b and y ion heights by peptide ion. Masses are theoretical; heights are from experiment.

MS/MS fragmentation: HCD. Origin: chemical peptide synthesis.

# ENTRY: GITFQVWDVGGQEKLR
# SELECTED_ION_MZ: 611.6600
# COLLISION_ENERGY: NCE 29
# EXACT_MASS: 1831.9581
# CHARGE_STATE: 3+
# Mass,I,annotation
171.11,342,b2
175.12,79,y1
272.16,267,b3
288.20,47,y2
365.71,24,y6++
394.22,141,y7++
416.30,74,y3
419.23,22,b4
443.76,293,y8++
501.27,189,y9++
545.34,57,y4
547.29,20,b5
594.31,850,y10++
643.85,834,y11++
646.36,27,b6
673.40,31,y5
707.88,865,y12++
730.42,122,y6
773.39,6,b14++
781.41,571,y13++
787.44,580,y7
831.93,1000,y14++
832.44,864,b7
886.51,271,y8
1001.54,304,y9
1187.62,356,y10
1286.69,115,y11
1414.74,18,y12

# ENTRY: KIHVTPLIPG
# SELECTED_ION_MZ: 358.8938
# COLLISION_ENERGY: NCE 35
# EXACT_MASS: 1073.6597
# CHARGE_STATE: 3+
# Mass,I,annotation
173.09,1000,y2
242.19,13,b2
290.18,21,b5++
338.71,117,b6++
379.25,36,b3
395.25,44,b7++
478.31,54,b4
579.36,77,b5
676.41,21,b6
789.50,117,b7

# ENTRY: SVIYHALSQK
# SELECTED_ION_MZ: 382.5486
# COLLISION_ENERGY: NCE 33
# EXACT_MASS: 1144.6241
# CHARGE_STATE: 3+
# Mass,I,annotation
147.11,1000,y1
187.11,270,b2
275.17,84,y2
342.20,812,y6++
362.20,280,y3
423.73,225,y7++
475.29,207,y4
480.27,91,y8++
546.32,604,y5
600.31,47,b5
683.38,412,y6
846.45,133,y7

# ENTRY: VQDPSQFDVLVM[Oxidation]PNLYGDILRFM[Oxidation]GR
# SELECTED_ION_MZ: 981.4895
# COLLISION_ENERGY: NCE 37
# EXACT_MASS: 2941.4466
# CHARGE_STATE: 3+
# Mass,I,annotation
175.12,211,y1
228.13,883,b2
232.14,155,y2
343.16,726,b3
454.76,211,y7++
526.24,116,y4
527.25,103,b5
540.78,62,y9++
655.30,56,b6
678.86,46,y11++
784.41,649,y13++
802.37,51,b7
857.92,242,y14++
907.46,210,y15++
908.51,317,y7
964.00,167,y16++
1013.53,138,y17++
1023.54,40,y8
1071.05,160,y18++
1080.56,1000,y9
1144.58,318,y19++
1209.11,44,b21++
1228.62,222,b11
1300.65,54,y22++
1567.80,41,y13

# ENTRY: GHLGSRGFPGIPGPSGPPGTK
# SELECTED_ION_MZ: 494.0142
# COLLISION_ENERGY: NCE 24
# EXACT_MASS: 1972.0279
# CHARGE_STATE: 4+
# Mass,I,annotation
147.11,34,y1
195.09,60,b2
308.17,37,b3
370.70,347,y8++
399.21,13,y9++
402.23,30,y4
406.71,32,b8++
411.89,14,b13+++
447.74,774,y10++
455.24,15,b9++
483.75,574,b10++
492.26,163,b16+++
499.29,92,y5
540.29,1000,b11++
556.31,129,y6
588.82,28,b12++
617.33,282,b13++
643.34,142,y7
740.39,117,y8
797.42,133,y9
812.42,36,b8
894.47,53,y10
966.49,118,b10
1079.57,25,b11